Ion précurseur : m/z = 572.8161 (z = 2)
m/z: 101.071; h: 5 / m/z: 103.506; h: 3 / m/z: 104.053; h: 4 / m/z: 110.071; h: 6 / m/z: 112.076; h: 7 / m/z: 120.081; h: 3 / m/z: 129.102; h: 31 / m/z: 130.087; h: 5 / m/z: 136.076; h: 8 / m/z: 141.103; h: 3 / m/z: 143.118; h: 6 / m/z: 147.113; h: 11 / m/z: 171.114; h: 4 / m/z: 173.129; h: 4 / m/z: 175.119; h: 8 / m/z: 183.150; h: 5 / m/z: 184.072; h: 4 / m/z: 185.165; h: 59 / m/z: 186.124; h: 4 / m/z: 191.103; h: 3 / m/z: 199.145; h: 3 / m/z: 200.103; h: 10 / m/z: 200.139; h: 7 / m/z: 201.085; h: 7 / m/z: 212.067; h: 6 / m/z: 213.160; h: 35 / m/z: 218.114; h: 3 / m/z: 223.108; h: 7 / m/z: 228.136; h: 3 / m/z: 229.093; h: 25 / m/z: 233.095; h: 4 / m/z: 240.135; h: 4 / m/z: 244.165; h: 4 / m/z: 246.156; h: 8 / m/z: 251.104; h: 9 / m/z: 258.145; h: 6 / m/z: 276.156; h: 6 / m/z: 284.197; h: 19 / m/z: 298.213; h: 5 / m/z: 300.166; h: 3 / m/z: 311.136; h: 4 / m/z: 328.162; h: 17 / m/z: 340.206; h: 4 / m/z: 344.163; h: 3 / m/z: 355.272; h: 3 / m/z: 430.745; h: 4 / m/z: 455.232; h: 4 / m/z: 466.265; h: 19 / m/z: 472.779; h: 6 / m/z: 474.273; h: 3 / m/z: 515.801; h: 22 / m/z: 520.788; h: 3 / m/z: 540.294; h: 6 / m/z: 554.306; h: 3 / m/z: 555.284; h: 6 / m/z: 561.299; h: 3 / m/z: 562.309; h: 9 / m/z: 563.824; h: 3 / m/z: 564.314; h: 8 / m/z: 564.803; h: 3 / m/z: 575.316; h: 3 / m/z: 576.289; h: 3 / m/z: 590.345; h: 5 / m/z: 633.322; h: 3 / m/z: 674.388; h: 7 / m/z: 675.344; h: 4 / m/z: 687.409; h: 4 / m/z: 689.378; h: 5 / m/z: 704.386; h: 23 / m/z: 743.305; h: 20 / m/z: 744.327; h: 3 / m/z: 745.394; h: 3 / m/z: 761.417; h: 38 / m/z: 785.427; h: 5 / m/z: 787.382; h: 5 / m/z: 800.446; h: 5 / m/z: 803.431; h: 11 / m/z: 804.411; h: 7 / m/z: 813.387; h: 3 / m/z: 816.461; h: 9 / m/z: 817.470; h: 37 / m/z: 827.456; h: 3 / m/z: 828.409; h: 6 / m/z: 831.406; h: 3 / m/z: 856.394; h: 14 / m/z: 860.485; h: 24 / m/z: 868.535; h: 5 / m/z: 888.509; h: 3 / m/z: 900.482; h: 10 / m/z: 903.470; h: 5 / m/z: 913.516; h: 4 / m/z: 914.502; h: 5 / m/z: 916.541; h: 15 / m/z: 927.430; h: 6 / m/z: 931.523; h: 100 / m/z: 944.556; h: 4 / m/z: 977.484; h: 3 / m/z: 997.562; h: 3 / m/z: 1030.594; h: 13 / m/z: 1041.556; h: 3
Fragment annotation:
  147.113 y1
  590.345 y4
  704.386 y5
  817.470 y6
  916.541 y7
  1030.594 y8
  515.801 y8^2
  229.093 b2
  328.162 b3
  555.284 b5
  129.102 y1-H2O
  130.087 y1-NH3
  800.446 y6-NH3
  212.067 b2-NH3
  311.136 b3-NH3
  300.166 a3
ID: NNVINTWRK (very strong, 99%)
Theoretical neutral mass: 1143.6149 Da | Error: +2.4 ppm | Intensity explained: 25% | Cleavages seen: 6 of 8 | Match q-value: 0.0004 | Protein match: Glycine--tRNA ligase (glyS, Q6M0Q7) | Protein positions: 42-50 | Species: Methanococcus maripaludis | Order taken from the database: T6-R8
Likely co-fragmented peptide: IVAVSLREEK (2+), giving b2 213.160, y2 276.156, b3 284.197, y4 561.299, y5 674.388, y6 761.417, y7 860.485, y8 931.523

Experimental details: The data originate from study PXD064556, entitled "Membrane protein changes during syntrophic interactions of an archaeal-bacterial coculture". Species in the dataset: Nitratidesulfovibrio vulgaris str. Hildenborough and Methanococcus maripaludis S2. Sample conditions: treatment: monoculture; material: whole cells; medium: CCMA medium, anaerobic, 37 °C; time: stationary phase. The enzyme used for digestion was trypsin. Which instrument and fragmentation? Orbitrap Exploris 480 and HCD.